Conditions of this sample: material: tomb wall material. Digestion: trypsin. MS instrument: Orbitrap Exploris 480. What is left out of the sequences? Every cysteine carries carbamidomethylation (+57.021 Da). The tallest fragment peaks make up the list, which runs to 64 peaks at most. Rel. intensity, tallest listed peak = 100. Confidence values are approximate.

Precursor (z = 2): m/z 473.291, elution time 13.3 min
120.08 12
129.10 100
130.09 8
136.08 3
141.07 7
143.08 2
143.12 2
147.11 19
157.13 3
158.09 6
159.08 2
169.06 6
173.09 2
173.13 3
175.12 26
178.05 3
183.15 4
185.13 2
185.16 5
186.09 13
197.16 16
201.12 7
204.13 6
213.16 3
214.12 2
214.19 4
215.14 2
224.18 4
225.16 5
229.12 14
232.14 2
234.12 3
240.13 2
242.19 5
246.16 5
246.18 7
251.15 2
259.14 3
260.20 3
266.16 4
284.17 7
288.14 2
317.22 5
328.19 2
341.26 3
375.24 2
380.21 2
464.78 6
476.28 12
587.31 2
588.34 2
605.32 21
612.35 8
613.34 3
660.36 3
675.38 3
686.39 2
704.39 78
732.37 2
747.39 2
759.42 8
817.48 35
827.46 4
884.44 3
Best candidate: no peptide assigned
Measured neutral mass: 944.567 Da